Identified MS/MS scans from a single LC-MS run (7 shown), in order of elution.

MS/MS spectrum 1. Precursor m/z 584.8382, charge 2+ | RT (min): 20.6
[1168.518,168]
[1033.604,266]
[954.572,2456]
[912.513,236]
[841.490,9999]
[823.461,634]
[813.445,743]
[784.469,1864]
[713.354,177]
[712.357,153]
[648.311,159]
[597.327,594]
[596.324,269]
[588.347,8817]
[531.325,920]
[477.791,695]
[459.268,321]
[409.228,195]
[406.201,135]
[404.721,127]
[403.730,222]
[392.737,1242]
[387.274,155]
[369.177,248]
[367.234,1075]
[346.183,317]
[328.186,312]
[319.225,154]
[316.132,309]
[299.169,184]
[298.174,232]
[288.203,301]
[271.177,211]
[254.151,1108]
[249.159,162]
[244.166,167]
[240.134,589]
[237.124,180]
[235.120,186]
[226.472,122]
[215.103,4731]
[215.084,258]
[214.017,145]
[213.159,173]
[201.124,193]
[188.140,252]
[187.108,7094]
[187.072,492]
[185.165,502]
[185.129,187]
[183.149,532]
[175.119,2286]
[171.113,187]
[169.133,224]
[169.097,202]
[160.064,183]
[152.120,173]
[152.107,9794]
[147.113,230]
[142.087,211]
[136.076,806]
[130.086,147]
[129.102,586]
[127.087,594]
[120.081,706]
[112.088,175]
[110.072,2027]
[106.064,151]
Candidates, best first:
1. DVIGK(+68.03)GGSVIR (very strong)
Error: +0.6 ppm
Backbone bonds with an ion: 8 of 10
Residues whose order the peaks leave open: D1-V2, G7-S8
Annotated peaks: 112.088 Imm-R-NH3 | 171.113 int. IG | 175.119 y1+ | 185.165 int. VI-CO | 187.108 a2+ | 213.159 int. VI | 215.103 b2+ | 254.151 int. GK(+68.03) | 271.177 y2-NH3+ | 288.203 y2+ | 328.186 b3+ | 367.234 int. IGK(+68.03) | 387.274 y3+ | 392.737 y7++ | 477.791 y9++ | 531.325 y5+ | 588.347 y6+ | 784.469 y7+ | 841.490 y8+ | 954.572 y9+

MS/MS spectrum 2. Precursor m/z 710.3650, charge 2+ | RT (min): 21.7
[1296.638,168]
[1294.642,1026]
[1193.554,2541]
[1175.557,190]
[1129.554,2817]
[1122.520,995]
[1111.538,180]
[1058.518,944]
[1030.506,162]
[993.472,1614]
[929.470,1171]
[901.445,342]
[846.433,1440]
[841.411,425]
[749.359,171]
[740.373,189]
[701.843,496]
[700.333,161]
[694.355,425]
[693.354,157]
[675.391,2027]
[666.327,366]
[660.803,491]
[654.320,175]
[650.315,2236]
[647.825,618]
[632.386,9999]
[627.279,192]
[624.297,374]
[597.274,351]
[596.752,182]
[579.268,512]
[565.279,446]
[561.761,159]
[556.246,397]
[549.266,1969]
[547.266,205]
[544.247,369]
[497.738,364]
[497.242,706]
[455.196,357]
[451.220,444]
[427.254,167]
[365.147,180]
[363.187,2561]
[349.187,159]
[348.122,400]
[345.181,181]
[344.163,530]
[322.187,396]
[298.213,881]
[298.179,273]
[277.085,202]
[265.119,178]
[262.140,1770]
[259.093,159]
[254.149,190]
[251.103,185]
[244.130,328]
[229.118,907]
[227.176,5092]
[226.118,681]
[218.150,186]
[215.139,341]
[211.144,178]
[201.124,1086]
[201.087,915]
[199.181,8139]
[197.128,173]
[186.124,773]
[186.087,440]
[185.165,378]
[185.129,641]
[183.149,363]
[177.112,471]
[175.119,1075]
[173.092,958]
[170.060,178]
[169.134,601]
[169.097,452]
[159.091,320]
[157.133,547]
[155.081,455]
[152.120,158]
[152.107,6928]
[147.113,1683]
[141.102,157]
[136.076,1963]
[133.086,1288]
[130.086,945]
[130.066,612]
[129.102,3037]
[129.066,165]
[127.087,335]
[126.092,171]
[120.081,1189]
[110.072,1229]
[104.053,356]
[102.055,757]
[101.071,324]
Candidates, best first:
1. LLAEM(+15.99)K(+68.03)TWTDK (very strong)
Error: +2.7 ppm
Backbone bonds with an ion: 9 of 10
Residues whose order the peaks leave open: none
Annotated peaks: 102.055 Imm-E | 104.053 Imm-M | 129.102 y1-H2O+ | 130.086 y1-NH3+ | 147.113 y1+ | 159.091 Imm-W | 199.181 a2+ | 227.176 b2+ | 244.130 y2-H2O+ | 262.140 y2+ | 298.213 b3+ | 345.181 y3-H2O+ | 348.122 int. AEM(+15.99) | 363.187 y3+ | 427.254 b4+ | 497.242 y7++ | 544.247 int. AEM(+15.99)K(+68.03) | 549.266 y4+ | 561.761 y8++ | 565.279 y9-CH4SO++ | 597.274 y9++ | 650.315 y5+ | 701.843 p-NH3++ | 846.433 y6+ | 929.470 y7-CH4SO+ | 993.472 y7+ | 1058.518 y8-CH4SO+ | 1122.520 y8+ | 1129.554 y9-CH4SO+ | 1193.554 y9+

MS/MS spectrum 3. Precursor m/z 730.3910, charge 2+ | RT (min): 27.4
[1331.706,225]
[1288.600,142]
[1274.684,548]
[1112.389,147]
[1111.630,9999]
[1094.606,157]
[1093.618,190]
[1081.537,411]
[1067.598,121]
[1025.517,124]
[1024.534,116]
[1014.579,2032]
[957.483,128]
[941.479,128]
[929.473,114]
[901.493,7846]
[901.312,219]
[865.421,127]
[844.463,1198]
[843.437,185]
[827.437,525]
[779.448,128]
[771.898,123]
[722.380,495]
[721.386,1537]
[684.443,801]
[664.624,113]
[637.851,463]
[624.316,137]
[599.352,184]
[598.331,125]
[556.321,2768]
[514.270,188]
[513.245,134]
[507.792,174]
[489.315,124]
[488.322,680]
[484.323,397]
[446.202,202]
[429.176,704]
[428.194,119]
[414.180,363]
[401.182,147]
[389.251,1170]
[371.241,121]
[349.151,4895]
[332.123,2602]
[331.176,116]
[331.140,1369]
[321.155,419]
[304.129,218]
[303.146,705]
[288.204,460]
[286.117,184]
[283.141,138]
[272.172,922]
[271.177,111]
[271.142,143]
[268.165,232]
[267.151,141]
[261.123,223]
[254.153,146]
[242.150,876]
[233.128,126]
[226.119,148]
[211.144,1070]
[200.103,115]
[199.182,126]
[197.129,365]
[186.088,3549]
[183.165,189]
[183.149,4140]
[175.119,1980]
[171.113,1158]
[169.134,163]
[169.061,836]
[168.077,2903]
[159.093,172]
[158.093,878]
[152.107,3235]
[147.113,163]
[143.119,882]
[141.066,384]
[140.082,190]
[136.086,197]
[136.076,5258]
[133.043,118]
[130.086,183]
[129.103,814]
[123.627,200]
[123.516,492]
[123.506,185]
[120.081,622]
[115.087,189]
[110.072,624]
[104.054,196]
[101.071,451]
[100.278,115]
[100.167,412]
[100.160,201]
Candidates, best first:
1. QGYPIGC(+57.02)K(+68.03)VTLR (very strong)
Error: +1.5 ppm
Backbone bonds with an ion: 10 of 11
Residues whose order the peaks leave open: G6-C7
Annotated peaks: 101.071 a1+ | 133.043 Imm-C(cam) | 136.076 Imm-Y | 143.119 int. IG-CO | 158.093 a2+ | 168.077 b2-H2O+ | 169.061 b2-NH3+ | 171.113 int. IG | 175.119 y1+ | 183.149 int. PI-CO | 186.088 b2+ | 211.144 int. PI | 233.128 int. YP-CO | 261.123 int. YP | 268.165 int. PIG | 271.177 y2-NH3+ | 288.204 y2+ | 321.155 a3+ | 331.140 b3-H2O+ | 332.123 b3-NH3+ | 349.151 b3+ | 371.241 y3-H2O+ | 389.251 y3+ | 414.180 int. GC(+57.02)K(+68.03) | 428.194 b4-H2O+ | 429.176 b4-NH3+ | 446.202 b4+ | 488.322 y4+ | 507.792 y8++ | 513.245 int. GC(+57.02)K(+68.03)V | 556.321 y9++ | 624.316 int. PIGC(+57.02)K(+68.03) | 637.851 y10++ | 684.443 y5+ | 721.386 p-H2O++ | 827.437 y6-NH3+ | 901.493 y7+ | 1014.579 y8+ | 1093.618 y9-H2O+ | 1094.606 y9-NH3+ | 1111.630 y9+ | 1274.684 y10+ | 1331.706 y11+

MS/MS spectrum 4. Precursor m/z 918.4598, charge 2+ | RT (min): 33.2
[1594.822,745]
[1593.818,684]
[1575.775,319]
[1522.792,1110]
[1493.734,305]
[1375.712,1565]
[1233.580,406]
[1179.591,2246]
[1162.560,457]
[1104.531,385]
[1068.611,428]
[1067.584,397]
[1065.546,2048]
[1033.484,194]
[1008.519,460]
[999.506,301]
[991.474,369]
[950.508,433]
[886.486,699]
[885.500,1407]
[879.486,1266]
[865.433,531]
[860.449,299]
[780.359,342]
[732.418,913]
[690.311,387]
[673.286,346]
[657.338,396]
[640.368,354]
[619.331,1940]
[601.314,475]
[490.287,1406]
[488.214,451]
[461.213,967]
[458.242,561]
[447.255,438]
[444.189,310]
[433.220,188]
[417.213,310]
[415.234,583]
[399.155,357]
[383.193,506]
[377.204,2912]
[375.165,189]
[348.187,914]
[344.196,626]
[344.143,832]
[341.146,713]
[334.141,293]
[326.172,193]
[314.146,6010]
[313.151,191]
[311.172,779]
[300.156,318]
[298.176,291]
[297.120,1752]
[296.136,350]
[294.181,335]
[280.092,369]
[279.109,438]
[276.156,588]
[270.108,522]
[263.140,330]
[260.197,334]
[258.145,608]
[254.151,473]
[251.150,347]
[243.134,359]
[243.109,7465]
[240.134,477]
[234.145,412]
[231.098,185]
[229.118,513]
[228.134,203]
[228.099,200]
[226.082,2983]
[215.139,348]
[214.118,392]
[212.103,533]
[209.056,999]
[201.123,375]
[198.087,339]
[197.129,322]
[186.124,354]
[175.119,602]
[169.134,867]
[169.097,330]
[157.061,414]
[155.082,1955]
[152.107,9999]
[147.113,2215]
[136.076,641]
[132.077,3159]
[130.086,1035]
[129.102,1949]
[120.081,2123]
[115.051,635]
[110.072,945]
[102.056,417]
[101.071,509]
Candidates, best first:
1. NQAFK(+68.03)NGEFIEITEK (very strong)
Error: -2.8 ppm
Backbone bonds with an ion: 13 of 14
Residues whose order the peaks leave open: N1-Q2
Annotated peaks: 101.071 Imm-Q | 102.056 Imm-E | 120.081 Imm-F | 129.102 y1-H2O+ | 130.086 y1-NH3+ | 147.113 y1+ | 197.129 int. IT-H2O | 215.139 int. IT | 226.082 b2-NH3+ | 231.098 int. TE | 243.109 b2+ | 243.134 int. IE | 258.145 y2-H2O+ | 276.156 y2+ | 296.136 b3-H2O+ | 297.120 b3-NH3+ | 311.172 int. K(+68.03)N | 314.146 b3+ | 334.141 int. GEF | 344.196 int. FK(+68.03) | 377.204 y3+ | 415.234 int. AFK(+68.03) | 433.220 a4+ | 444.189 b4-NH3+ | 458.242 int. FK(+68.03)N | 461.213 b4+ | 490.287 y4+ | 601.314 y5-H2O+ | 619.331 y5+ | 657.338 b5+ | 732.418 y6+ | 879.486 y7+ | 1008.519 y8+ | 1065.546 y9+ | 1162.560 y10-NH3+ | 1179.591 y10+ | 1375.712 y11+ | 1522.792 y12+ | 1593.818 y13+ | 1594.822 y13+ iso1

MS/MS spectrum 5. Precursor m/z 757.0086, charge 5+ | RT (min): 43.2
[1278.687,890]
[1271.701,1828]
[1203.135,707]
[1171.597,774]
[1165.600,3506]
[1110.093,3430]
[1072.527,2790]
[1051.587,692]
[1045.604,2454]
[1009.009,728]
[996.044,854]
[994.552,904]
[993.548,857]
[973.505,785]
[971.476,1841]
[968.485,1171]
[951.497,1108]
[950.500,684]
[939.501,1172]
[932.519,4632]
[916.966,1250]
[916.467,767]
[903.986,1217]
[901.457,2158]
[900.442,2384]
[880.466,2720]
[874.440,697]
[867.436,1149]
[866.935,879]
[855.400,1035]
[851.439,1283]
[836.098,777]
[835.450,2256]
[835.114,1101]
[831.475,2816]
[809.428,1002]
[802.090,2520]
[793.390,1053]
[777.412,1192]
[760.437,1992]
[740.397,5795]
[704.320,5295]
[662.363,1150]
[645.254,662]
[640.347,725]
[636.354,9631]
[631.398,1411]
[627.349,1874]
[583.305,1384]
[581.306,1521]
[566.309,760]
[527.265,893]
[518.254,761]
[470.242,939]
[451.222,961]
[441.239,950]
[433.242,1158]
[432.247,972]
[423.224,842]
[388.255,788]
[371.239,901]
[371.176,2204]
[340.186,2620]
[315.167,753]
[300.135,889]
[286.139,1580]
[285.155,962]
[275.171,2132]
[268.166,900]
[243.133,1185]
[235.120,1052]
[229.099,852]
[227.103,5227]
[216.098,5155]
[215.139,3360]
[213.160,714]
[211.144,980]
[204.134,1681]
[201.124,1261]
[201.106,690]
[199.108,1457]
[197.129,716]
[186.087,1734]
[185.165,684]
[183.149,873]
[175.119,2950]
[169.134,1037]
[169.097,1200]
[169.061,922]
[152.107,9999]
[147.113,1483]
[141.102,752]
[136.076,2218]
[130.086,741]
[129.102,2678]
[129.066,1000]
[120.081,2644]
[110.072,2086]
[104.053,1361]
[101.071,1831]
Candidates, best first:
1. TNVPHIFAIGDIVGQPMLAHK(+68.03)GVHEGHVAAEVIAGK (very strong)
Error: +3.5 ppm
Backbone bonds with an ion: 19 of 35
Residues whose order the peaks leave open: T1-N2, P4-I6, G10-D11, G14-Q15, P16-M17, K21-E25, G26-V32
Annotated peaks: 101.071 Imm-Q | 104.053 Imm-M | 110.072 Imm-H | 120.081 Imm-F | 129.102 y1-H2O+ | 130.086 y1-NH3+ | 147.113 y1+ | 204.134 y2+ | 216.098 b2+ | 275.171 y3+ | 285.155 int. VGQ | 286.139 int. IGD | 315.167 b3+ | 388.255 y4+ | 470.242 int. QPML | 566.309 int. PHIFA | 583.305 b11++ | 662.363 b6+ | 740.397 y21+++ | 802.090 y23+++ | 809.428 b7+ | 835.114 y24+++ | 835.450 y16++ | 880.466 b8+ | 903.986 y17++ | 939.501 y18++ | 993.548 b9+ | 994.552 b9+ iso1 | 996.044 y19++ | 1051.587 y11+ | 1110.093 y21++ | 1165.600 b11+ | 1278.687 b12+

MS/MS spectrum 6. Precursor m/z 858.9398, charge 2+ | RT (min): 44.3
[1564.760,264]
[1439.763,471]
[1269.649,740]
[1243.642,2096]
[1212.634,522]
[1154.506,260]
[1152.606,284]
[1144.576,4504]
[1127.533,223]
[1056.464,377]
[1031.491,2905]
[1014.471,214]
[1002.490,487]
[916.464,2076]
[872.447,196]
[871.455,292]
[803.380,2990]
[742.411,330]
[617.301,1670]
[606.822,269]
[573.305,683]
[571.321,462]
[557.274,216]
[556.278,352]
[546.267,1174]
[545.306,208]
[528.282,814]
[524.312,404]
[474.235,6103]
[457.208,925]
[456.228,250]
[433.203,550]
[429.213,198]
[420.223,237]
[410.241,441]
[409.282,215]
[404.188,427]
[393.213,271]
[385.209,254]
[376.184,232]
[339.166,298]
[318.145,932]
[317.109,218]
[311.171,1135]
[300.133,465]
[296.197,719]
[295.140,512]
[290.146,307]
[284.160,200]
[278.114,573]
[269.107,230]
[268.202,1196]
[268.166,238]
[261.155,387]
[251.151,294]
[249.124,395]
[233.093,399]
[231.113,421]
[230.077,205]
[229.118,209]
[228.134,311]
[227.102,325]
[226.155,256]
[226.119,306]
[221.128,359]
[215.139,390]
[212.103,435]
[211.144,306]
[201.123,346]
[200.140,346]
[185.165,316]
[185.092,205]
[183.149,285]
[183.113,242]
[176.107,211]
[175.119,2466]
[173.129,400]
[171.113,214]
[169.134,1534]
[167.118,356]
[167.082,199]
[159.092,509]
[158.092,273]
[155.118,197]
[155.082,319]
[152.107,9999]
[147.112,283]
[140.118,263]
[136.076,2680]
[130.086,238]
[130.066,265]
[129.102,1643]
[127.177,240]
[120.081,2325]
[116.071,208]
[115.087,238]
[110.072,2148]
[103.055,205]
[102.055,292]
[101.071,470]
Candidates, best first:
1. YNK(+68.03)VIDIWAAANDR (very strong)
Error: +1.1 ppm
Backbone bonds with an ion: 11 of 13
Residues whose order the peaks leave open: Y1-N2
Annotated peaks: 136.076 Imm-Y | 158.092 y1-NH3+ | 159.092 Imm-W | 175.119 y1+ | 201.123 int. ID-CO | 229.118 int. ID | 230.077 int. ND | 268.202 int. K(+68.03)V-CO | 278.114 b2+ | 290.146 y2+ | 296.197 int. K(+68.03)V | 311.171 int. NK(+68.03) | 404.188 y3+ | 409.282 int. K(+68.03)VI | 410.241 int. NK(+68.03)V | 456.228 b3-H2O+ | 457.208 b3-NH3+ | 474.235 b3+ | 524.312 int. K(+68.03)VID | 528.282 int. IDIW | 545.306 a4+ | 546.267 y5+ | 556.278 b4-NH3+ | 573.305 b4+ | 617.301 y6+ | 803.380 y7+ | 916.464 y8+ | 1014.471 y9-NH3+ | 1031.491 y9+ | 1144.576 y10+ | 1243.642 y11+ | 1439.763 y12+

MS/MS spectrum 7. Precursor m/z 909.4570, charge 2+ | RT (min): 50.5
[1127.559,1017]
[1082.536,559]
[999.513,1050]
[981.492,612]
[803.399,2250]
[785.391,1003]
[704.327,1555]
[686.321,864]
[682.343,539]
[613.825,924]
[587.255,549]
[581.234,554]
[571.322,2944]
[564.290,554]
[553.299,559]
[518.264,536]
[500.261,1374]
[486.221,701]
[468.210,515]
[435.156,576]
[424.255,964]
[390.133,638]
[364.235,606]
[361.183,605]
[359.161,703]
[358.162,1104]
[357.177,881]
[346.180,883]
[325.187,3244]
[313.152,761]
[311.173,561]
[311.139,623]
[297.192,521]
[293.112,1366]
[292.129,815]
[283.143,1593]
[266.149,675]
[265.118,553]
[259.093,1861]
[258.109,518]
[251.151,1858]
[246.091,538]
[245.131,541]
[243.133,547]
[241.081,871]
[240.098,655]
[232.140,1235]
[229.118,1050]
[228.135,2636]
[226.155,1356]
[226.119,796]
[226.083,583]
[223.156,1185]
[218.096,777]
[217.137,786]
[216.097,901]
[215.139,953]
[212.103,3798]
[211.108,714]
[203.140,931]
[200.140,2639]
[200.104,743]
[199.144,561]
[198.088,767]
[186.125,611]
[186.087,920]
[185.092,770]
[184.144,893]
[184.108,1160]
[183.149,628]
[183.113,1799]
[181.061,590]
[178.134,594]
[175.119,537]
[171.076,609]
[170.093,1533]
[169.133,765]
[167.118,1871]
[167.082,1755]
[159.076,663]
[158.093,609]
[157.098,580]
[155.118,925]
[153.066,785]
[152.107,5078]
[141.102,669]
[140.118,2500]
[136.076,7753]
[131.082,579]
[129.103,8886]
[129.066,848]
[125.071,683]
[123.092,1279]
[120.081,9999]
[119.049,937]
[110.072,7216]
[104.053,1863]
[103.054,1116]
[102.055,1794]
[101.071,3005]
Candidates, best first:
1. VVM(+15.99)TADAVK(+68.03)QVEEMLA (strong)
Error: +2.4 ppm
Backbone bonds with an ion: 9 of 15
Residues whose order the peaks leave open: T4-A5, D6-A7, E12-M14, L15-A16
Annotated peaks: 101.071 Imm-Q | 102.055 Imm-E | 104.053 Imm-M | 199.144 b2+ | 203.140 y2+ | 346.180 b3+ | 500.261 b9++ | 518.264 b5+ | 564.290 b10++ | 613.825 b11++ | 686.321 b7-H2O+ | 704.327 b7+ | 785.391 b8-H2O+ | 803.399 b8+ | 981.492 b9-H2O+ | 999.513 b9+ | 1127.559 b10+

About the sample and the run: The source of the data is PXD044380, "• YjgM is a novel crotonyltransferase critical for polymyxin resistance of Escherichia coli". Organism: Escherichia coli. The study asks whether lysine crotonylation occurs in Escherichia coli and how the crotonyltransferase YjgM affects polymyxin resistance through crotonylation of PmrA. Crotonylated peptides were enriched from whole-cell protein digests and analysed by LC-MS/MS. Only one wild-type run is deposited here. Whole-cell protein digested with trypsin; crotonyl-lysine peptides enriched with anti-crotonyl resin; nanoLC on a 15 cm C18 column with a 40 min gradient; NSI Q Exactive Plus MS/MS. enzyme=trypsin. Fragmentation method: HCD.